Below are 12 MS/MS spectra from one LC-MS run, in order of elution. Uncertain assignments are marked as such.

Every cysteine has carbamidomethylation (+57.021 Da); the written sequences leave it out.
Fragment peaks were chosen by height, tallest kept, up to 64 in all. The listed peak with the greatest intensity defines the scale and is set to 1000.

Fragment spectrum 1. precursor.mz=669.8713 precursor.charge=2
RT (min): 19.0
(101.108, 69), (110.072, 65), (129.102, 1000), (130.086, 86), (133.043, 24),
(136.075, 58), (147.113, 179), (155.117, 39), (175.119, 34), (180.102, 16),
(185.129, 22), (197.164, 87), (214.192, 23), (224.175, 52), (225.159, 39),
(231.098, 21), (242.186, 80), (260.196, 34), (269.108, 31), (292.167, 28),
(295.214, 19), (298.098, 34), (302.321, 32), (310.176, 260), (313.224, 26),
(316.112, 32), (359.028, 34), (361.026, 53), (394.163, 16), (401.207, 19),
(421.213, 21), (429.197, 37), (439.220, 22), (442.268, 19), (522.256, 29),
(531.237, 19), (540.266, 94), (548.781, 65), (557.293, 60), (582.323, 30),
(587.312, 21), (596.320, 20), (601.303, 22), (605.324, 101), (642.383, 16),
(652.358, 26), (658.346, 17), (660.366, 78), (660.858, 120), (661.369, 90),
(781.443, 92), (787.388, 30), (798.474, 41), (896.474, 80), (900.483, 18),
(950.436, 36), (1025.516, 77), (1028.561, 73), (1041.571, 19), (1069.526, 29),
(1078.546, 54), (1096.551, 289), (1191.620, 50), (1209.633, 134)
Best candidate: KLAEDLKTEYK isolated at M+1 (99%)
Chemical formula: C60H100N14O20
Fragment ions: 129.102 y(1)-H2O, 1096.551 y(9), 310.176 y(2), 147.113 y(1), 1209.633 y(10), 660.858 prec-NH3++, 605.324 y(10)++, 540.266 y(4), 781.443 y(6), 130.086 y(1)-NH3, 242.186 b(2), 896.474 y(7), 660.366 prec-H2O++, 1025.516 y(8), 1028.561 b(9), 101.108 a(1), 548.781 y(9)++, 557.293 b(5), 136.075 Imm-Y, 1078.546 y(9)-H2O, 224.175 b(2)-H2O, 1191.620 b(10), 798.474 b(7), 225.159 b(2)-NH3, 429.197 int LAED, 316.112 int AED, 522.256 y(4)-H2O, 292.167 y(2)-H2O, 313.224 b(3), 652.358 b(6)-H2O, 214.192 a(2), 439.220 y(3), 185.129 int LA, 231.098 int TE, 587.312 b(10)-H2O++, 421.213 y(3)-H2O, 596.320 b(10)++, 442.268 b(4), 295.214 b(3)-H2O, 394.163 int TEY

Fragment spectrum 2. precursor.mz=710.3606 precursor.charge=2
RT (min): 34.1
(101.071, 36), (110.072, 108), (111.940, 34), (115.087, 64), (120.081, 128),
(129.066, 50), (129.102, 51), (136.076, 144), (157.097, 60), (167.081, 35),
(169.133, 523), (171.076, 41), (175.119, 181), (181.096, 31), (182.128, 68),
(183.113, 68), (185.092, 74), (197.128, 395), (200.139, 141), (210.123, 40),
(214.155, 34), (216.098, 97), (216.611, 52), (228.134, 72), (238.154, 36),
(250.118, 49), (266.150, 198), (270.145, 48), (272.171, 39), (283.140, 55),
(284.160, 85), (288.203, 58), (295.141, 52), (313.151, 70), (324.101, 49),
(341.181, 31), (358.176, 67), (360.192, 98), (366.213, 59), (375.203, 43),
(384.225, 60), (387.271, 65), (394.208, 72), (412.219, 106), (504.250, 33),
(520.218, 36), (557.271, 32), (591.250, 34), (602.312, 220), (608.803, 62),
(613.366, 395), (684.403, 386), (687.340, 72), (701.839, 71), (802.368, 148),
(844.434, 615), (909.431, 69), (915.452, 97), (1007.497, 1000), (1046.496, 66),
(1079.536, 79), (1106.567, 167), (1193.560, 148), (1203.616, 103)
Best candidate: AGSPVYCAPEVLR isolated at M+1 (99%)
Chemical formula: C62H99N17O19S
Species: Giardia duodenalis
Fragment ions: 1007.497 y(8), 844.434 y(7), 169.133 int PV-CO, 197.128 int PV, 613.366 y(5), 684.403 y(6), 602.312 y(10)++, 266.150 int SPV-H2O, 175.119 y(1), 1106.567 y(9), 136.076 Imm-Y, 412.219 b(5), 1203.616 y(10), 360.192 int PVY, 216.098 b(3), 284.160 int SPV, 185.092 int SP, 394.208 b(5)-H2O, 313.151 b(4), 387.271 y(3), 384.225 a(5), 157.097 int SP-CO, 288.203 y(2), 295.141 b(4)-H2O, 129.066 b(2), 324.101 int YC, 520.218 int PVYC, 101.071 a(2), 167.081 int SP-H2O, 504.250 y(8)++, 557.271 b(6)-H2O, 341.181 int GSPV

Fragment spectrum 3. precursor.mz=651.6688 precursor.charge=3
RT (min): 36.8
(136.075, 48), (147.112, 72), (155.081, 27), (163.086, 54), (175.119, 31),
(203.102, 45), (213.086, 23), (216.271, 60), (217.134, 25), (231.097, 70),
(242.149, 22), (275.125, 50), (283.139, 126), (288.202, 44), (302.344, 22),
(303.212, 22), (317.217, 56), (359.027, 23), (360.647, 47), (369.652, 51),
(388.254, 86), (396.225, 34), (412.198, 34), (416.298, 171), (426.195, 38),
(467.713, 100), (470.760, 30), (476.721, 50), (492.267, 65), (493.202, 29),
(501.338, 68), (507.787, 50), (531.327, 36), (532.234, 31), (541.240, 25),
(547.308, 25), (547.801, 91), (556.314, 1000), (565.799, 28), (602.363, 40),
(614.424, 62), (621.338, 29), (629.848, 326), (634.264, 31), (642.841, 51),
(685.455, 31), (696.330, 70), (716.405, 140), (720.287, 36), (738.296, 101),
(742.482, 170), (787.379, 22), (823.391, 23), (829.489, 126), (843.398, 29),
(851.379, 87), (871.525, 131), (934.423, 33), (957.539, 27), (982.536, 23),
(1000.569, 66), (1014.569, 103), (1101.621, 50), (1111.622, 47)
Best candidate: HHM(ox)ASTGLTEEGALLAGIK isolated at M+1 (99%)
Chemical formula: C83H138N24O28S
Fragment ions: 742.482 y(8), 871.525 y(9), 738.296 b(7), 467.713 b(9)-H2O++, 851.379 b(8), 388.254 y(4), 147.112 y(1), 501.338 y(5), 1000.569 y(10), 492.267 y(10)-NH3++, 614.424 y(6), 317.217 y(3), 369.652 b(7)++, 1101.621 y(11), 476.721 b(9)++, 275.125 b(2), 360.647 b(7)-H2O++, 426.195 b(8)++, 720.287 b(7)-H2O, 934.423 b(9)-H2O, 532.234 b(10)-H2O++, 685.455 y(7), 634.264 b(12)++, 493.202 b(4), 541.240 b(10)++, 823.391 a(8), 787.379 b(8)-CH4SO, 242.149 int GAL

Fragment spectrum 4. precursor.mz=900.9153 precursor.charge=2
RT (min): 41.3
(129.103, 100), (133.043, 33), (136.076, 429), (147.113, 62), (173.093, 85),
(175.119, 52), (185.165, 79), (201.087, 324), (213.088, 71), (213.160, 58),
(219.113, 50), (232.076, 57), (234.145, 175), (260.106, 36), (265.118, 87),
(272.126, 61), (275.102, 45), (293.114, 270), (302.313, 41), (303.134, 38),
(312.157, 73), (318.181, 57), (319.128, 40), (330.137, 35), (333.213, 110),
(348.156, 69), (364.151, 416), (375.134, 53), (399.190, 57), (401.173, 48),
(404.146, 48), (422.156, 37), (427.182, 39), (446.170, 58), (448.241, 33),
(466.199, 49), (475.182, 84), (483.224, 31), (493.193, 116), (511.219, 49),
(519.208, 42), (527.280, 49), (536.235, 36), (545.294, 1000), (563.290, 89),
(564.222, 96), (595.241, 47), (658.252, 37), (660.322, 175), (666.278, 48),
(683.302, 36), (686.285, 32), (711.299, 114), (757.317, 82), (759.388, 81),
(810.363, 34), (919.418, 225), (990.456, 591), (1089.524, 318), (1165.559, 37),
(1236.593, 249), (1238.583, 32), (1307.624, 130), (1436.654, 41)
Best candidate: AEYEAFVACVDPDVSK isolated at M+1 (99%)
Chemical formula: C79H118N18O28S
Fragment ions: 545.294 y(5), 990.456 y(9), 136.076 Imm-Y, 364.151 b(3), 201.087 b(2), 1089.524 y(10), 293.114 int EY, 1236.593 y(11), 919.418 y(8), 234.145 y(2), 660.322 y(6), 1307.624 y(12), 493.193 b(4), 711.299 b(6), 333.213 y(3), 129.103 y(1)-H2O, 265.118 int EY-CO, 173.093 a(2), 475.182 b(4)-H2O, 759.388 y(7), 312.157 int VDP, 213.088 int DP, 348.156 int EAF, 147.113 y(1), 446.170 int ACVD, 318.181 int AFV, 399.190 int PDVS, 232.076 int AC, 375.134 int CVD, 219.113 int AF, 527.280 y(5)-H2O, 511.219 int YEAF, 404.146 int EYE-H2O, 275.102 int EY-H2O, 427.182 int VDPD, 422.156 int EYE, 260.106 int CV, 683.302 a(6), 810.363 b(7), 133.043 Imm-C(cam), 448.241 y(4)

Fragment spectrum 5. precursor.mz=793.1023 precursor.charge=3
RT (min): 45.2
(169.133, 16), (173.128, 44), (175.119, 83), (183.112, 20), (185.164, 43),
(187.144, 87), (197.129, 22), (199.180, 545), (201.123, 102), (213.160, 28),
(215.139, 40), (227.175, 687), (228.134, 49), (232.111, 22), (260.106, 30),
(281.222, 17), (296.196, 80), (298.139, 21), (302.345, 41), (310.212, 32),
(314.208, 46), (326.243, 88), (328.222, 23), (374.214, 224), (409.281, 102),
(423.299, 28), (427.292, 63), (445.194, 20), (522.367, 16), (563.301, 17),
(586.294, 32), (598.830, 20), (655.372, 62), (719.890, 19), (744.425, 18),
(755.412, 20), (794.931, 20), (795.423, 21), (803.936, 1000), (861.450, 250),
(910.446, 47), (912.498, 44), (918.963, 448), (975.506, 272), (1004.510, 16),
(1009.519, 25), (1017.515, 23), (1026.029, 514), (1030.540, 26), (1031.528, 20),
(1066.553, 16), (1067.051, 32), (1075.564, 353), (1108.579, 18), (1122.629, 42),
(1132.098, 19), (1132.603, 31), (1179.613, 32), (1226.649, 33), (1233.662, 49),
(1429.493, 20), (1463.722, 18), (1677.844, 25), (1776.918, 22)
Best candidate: ILVTIDDPAEIAVVANRPDAQR isolated at M+1 (99%)
Chemical formula: C103H174N30O34
Species: Giardia duodenalis
Fragment ions: 803.936 y(15)++, 227.175 b(2), 199.180 a(2), 1026.029 y(19)++, 918.963 y(17)++, 1075.564 y(20)++, 975.506 y(18)++, 861.450 y(16)++, 374.214 y(3), 201.123 int VT, 409.281 b(4)-H2O, 326.243 b(3), 187.144 int TI-CO, 175.119 y(1), 296.196 int LVT-H2O, 427.292 b(4), 655.372 y(12)++, 1233.662 b(12)-H2O, 910.446 y(8)-NH3, 314.208 int LVT, 173.128 int VT-CO, 185.164 int LV-CO, 215.139 int TI, 1179.613 y(11)-NH3, 1067.051 y(20)-NH3++, 586.294 y(5), 1132.603 y(21)++ isotope, 213.160 int LV, 1009.519 y(9)-NH3, 1017.515 y(19)-NH3++, 197.129 int TI-H2O, 795.423 y(15)-NH3++, 298.139 int PAE, 445.194 int TIDD, 755.412 y(14)++, 598.830 y(11)++, 794.931 y(15)-H2O++, 183.112 int VT-H2O, 1132.098 y(21)++, 719.890 y(13)++, 1108.579 y(10)-NH3, 522.367 b(5)-H2O, 1066.553 y(20)-H2O++

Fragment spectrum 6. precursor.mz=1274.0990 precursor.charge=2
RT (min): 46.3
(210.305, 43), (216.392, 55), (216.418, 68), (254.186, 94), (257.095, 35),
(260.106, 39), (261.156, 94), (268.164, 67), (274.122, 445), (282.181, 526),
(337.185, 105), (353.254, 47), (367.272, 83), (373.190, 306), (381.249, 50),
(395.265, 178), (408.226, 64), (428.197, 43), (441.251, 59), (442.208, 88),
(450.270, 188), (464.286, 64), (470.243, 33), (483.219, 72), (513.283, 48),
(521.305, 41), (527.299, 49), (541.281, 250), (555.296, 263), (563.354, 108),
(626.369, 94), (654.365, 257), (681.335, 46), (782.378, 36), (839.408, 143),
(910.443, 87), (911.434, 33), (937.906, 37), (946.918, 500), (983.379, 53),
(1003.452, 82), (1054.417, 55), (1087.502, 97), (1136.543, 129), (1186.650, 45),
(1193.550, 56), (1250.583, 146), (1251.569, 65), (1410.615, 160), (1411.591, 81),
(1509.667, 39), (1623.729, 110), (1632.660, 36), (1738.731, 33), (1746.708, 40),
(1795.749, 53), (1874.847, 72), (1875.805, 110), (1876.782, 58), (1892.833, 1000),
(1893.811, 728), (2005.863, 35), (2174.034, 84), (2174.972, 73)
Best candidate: ICVPAIPGDNVCGGPEAGTCLFNK isolated at M+1 (99%)
Chemical formula: C108H172N30O35S3
Fragment ions: 1892.833 y(18), 282.181 int PAI, 946.918 y(18)++, 274.122 b(2), 373.190 b(3), 654.365 b(6), 541.281 b(5), 1410.615 y(13), 1250.583 y(12), 839.408 y(7), 1136.543 y(10), 1623.729 y(15), 1875.805 y(18)-NH3, 1087.502 y(21)++, 626.369 a(6), 261.156 y(2), 910.443 y(8), 2174.034 y(21), 1003.452 y(19)++, 1874.847 y(18)-H2O, 483.219 int PGDNV, 268.164 int VPA, 408.226 y(3), 1193.550 y(11), 1795.749 y(17), 381.249 int VPAI, 513.283 a(5), 681.335 y(5), 428.197 int CVPA, 521.305 y(4), 260.106 int CV, 1509.667 y(14), 937.906 y(18)-H2O++, 782.378 y(6), 470.243 b(4), 1738.731 y(16)

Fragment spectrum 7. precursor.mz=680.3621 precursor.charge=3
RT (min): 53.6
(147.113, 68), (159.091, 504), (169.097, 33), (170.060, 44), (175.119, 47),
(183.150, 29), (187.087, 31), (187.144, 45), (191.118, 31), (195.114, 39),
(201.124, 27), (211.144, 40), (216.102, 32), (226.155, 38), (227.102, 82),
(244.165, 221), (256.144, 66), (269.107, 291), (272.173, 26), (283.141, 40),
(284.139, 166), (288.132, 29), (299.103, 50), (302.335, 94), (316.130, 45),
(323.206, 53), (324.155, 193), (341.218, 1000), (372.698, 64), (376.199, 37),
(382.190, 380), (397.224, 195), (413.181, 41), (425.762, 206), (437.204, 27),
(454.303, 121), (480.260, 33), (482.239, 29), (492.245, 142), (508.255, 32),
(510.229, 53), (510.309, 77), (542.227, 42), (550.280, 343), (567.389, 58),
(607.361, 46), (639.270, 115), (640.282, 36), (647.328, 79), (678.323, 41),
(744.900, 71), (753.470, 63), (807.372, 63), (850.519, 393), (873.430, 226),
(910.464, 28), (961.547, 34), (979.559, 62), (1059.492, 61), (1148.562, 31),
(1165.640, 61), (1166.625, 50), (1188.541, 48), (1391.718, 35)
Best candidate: MHIPAPPEWEPWILPPK isolated at M+1 (99%)
Chemical formula: C100H144N22O22S
Species: Giardia duodenalis
Fragment ions: 341.218 y(3), 159.091 Imm-W, 850.519 y(7), 382.190 b(3), 550.280 b(5), 269.107 b(2), 873.430 b(8), 244.165 y(2), 425.762 y(7)++, 397.224 int PWI, 324.155 int PPE, 284.139 int PW, 492.245 int PAPPE, 454.303 y(4), 227.102 int PE, 647.328 b(6), 510.309 int PWIL, 744.900 y(12)++, 147.113 y(1), 256.144 int PW-CO, 372.698 b(7)++, 753.470 y(6), 979.559 y(8), 1165.640 y(9), 567.389 y(5), 323.206 y(3)-H2O, 1188.541 b(10), 607.361 int PWILP, 316.130 int EW, 542.227 int PEWE, 678.323 int PAPPEW, 413.181 int PEW, 211.144 int IP, 195.114 int PP, 226.155 y(2)-H2O, 961.547 y(8)-H2O, 169.097 int PA, 288.132 int EW-CO, 183.150 int IP-CO

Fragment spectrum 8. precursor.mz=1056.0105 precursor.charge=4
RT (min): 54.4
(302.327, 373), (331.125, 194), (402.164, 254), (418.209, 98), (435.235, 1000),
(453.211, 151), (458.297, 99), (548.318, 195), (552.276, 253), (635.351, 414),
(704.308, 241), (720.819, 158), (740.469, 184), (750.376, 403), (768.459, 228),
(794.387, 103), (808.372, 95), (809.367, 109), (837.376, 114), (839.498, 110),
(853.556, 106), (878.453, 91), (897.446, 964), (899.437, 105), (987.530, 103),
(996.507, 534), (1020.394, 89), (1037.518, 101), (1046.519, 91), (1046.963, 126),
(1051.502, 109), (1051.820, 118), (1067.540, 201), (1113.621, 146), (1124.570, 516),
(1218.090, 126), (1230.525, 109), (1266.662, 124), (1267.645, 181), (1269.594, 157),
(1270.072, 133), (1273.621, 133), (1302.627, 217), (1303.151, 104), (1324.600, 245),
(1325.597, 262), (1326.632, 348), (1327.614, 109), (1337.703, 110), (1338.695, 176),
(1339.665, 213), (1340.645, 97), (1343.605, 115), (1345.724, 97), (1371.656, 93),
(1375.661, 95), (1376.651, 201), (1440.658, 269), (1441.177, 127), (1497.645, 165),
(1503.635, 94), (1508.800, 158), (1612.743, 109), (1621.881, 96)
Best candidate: SENAMDTDRPIASN(deam)IGLGGEIHMQIVESQGAVFDSIPYR isolated at M+2 (70%); alternatively SENAMDTDRPIASNIGLGGEIHMQIVESQGAVFDSIPYR isolated at M+3 (15%)
Fragment ions (top candidate): 435.235 y(3), 897.446 y(7), 996.507 y(8), 1124.570 y(10), 635.351 y(5), 750.376 y(6), 1326.632 b(25)++, 1440.658 b(27)++, 402.164 b(4), 1339.665 y(12), 1067.540 y(9), 548.318 y(4), 331.125 b(3), 1270.072 b(24)++, 1273.621 y(23)++, 837.376 b(16)++, 1230.525 b(11), 1051.502 b(30)+++, 418.209 y(3)-NH3, 1503.635 b(14), 1020.394 b(9)

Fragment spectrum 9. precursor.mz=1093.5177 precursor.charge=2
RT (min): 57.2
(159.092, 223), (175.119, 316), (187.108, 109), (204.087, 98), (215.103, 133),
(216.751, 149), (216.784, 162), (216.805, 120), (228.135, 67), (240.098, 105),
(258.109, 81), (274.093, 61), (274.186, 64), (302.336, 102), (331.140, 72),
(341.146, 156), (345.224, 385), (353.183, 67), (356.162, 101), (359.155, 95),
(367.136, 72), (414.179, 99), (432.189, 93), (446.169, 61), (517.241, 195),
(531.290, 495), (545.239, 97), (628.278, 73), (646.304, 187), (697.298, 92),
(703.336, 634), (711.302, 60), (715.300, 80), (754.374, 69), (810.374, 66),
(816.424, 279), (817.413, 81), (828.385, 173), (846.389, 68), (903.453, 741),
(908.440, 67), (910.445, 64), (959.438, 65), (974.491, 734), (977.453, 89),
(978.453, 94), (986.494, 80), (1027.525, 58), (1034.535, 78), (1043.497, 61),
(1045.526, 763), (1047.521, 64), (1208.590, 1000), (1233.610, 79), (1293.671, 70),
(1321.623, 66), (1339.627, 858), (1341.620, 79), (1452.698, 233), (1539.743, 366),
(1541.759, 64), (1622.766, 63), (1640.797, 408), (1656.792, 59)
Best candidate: DVSGWTSLMYAASIGDADAVR isolated at M+1 (99%)
Chemical formula: C94H145N25O33S
Fragment ions: 1208.590 y(12), 1339.627 y(13), 1045.526 y(11), 903.453 y(9), 974.491 y(10), 703.336 y(7), 531.290 y(5), 1640.797 y(16), 345.224 y(3), 175.119 y(1), 816.424 y(8), 1452.698 y(14), 159.092 Imm-W, 517.241 a(5), 646.304 y(6), 828.385 b(8)-H2O, 341.146 b(4)-H2O, 215.103 b(2), 187.108 a(2), 545.239 b(5), 359.155 b(4), 978.453 b(9) isotope, 432.189 int SGWT, 977.453 b(9), 258.109 int ADA, 715.300 b(7)-H2O, 628.278 b(6)-H2O, 331.140 int SGW, 846.389 b(8), 1321.623 y(13)-H2O, 959.438 b(9)-H2O, 274.186 y(2), 1622.766 y(16)-H2O, 1027.525 y(11)-H2O

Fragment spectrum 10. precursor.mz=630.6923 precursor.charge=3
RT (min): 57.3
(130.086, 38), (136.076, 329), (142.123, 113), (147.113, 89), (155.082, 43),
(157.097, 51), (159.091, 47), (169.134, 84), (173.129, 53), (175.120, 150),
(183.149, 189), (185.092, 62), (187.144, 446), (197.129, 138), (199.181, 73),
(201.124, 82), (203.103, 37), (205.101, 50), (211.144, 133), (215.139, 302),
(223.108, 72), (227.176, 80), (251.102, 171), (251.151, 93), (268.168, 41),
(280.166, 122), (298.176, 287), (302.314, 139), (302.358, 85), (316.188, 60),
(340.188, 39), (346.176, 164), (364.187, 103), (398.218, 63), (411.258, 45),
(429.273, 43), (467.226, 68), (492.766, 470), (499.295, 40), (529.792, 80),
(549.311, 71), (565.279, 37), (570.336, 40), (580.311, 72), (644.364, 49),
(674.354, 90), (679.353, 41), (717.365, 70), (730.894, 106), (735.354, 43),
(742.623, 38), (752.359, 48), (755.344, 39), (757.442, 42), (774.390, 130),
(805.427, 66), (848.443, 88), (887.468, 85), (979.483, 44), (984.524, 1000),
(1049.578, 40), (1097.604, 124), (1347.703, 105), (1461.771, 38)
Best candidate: ITTILSYLPLGHIYER isolated at M+1 (90%); alternatively ITTLLSYLPLGHIYER isolated at M+1 (10%)
Chemical formula: C89H141N21O24
Fragment ions (top candidate): 984.524 y(8), 492.766 y(8)++, 187.144 a(2), 136.076 Imm-Y, 215.139 b(2), 298.176 b(3)-H2O, 183.149 int LP-CO, 251.102 int SY, 346.176 int LSY-H2O, 175.120 y(1), 197.129 b(2)-H2O, 211.144 int LP, 774.390 y(6), 1097.604 y(9), 730.894 y(12)++, 1347.703 y(11), 364.187 int LSY, 251.151 int HI, 674.354 y(11)++, 887.468 y(7), 201.124 int LS, 227.176 int IL, 199.181 int IL-CO, 223.108 int SY-CO, 580.311 y(4), 549.311 y(9)++, 717.365 y(5), 467.226 y(3), 185.092 int TT-H2O, 316.188 b(3), 173.129 int LS-CO, 411.258 b(4)-H2O, 429.273 b(4), 268.168 int PLG, 203.103 int TT

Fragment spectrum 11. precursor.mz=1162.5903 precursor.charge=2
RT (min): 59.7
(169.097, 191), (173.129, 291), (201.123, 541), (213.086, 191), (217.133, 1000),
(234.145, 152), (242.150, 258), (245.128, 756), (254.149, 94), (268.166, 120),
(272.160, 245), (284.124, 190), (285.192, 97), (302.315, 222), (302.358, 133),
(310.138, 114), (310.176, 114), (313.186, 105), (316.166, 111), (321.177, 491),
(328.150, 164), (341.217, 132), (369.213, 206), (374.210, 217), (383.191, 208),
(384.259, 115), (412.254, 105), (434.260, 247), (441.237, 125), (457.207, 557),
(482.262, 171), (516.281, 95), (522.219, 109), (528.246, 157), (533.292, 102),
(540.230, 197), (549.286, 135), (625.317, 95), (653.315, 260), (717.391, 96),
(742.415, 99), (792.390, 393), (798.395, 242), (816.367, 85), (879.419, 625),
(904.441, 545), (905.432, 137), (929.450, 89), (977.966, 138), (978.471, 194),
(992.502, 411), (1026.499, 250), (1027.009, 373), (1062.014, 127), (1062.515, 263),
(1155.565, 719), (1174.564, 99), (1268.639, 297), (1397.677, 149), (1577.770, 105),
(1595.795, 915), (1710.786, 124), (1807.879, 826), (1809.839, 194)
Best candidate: SLAPFPDPTEIYLSGWDISSK isolated at M+1 (90%)
Chemical formula: C108H159N23O34
Fragment ions: 217.133 int PF-CO, 1595.795 y(14), 1807.879 y(16), 245.128 int PF, 1155.565 y(10), 879.419 y(8), 457.207 int PFPD, 904.441 y(16)++, 201.123 b(2), 321.177 y(3), 992.502 y(9), 792.390 y(7), 1027.009 y(18)++ isotope, 1268.639 y(11), 173.129 a(2), 1062.515 y(19)++ isotope, 653.315 int PDPTEI, 1026.499 y(18)++, 434.260 y(4), 272.160 b(3), 798.395 y(14)++, 369.213 b(4), 540.230 int PDPTE, 978.471 y(17)++ isotope, 213.086 int PD, 169.097 int AP, 328.150 int PTE, 234.145 y(2), 1397.677 y(12), 977.966 y(17)++, 549.286 y(5), 341.217 a(4), 1062.014 y(19)++, 441.237 int PTEI, 310.138 int PDP, 316.166 int APF, 1577.770 y(14)-H2O, 516.281 b(5), 254.149 b(3)-H2O

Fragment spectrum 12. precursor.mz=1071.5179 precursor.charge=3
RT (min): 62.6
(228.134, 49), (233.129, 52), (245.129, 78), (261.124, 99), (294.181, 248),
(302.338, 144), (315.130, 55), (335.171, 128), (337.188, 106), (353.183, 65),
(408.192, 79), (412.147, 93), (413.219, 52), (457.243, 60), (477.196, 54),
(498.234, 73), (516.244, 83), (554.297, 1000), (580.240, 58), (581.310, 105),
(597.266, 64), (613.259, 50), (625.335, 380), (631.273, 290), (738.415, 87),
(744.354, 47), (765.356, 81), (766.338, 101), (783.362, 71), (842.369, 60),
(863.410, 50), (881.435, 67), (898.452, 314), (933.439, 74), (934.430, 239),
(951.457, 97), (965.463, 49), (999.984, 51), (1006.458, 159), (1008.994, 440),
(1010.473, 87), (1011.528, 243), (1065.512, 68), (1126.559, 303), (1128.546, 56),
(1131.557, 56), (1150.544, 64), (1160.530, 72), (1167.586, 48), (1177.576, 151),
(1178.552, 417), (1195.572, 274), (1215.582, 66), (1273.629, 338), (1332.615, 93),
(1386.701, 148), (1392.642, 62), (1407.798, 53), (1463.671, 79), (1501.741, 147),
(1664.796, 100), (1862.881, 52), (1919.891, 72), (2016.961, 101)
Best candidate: QGEDGKPAPAPFPGPTYDLFDICIAPYFK isolated at M+1 (99%)
Chemical formula: C151H215N33O43S
Fragment ions: 554.297 y(4), 1008.994 y(17)++, 1178.552 b(12)-NH3, 625.335 y(5), 1273.629 y(10), 898.452 y(7), 1126.559 y(9), 631.273 int PGPTYD, 1195.572 b(12), 294.181 y(2), 1011.528 y(8), 934.430 b(10)-NH3, 1177.576 b(12)-H2O, 1386.701 y(11), 1501.741 y(12), 337.188 int PAPA, 581.310 int PAPAPF, 766.338 b(8)-NH3, 2016.961 y(17), 1664.796 y(13), 261.124 int PY, 951.457 b(10), 1332.615 b(14)-NH3, 412.147 b(4)-H2O, 738.415 y(6), 516.244 b(11)-NH3++, 765.356 b(8)-H2O, 408.192 int PYF, 245.129 int PF, 933.439 b(10)-H2O, 783.362 b(8), 1065.512 prec-NH3+++, 881.435 y(7)-NH3, 353.183 int PGPT, 597.266 b(6)-H2O, 457.243 y(3), 315.130 b(3), 477.196 int PTYD, 233.129 int PY-CO, 413.219 int PAPF, 1862.881 y(15), 999.984 y(17)-H2O++

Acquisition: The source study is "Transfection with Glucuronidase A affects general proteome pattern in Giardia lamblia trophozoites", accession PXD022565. The sample was taken from Giardia duodenalis assemblage B. The study tests how stable transfection with a plasmid expressing a foreign gene (E. coli glucuronidase A, GusA, with a puromycin resistance marker) changes the whole proteome of Giardia lamblia WBC6 trophozoites. Untransfected and GusA-transfected trophozoites were compared by label-free shotgun proteomics with three biological replicates each and three repeat injections. Experimental condition: strain: WBC6; material: trophozoites; genotype: wild type (untransfected); medium: modified TYI-S-33. The protease here was trypsin. MS2 spectra: HCD, acquired on Q Exactive HF.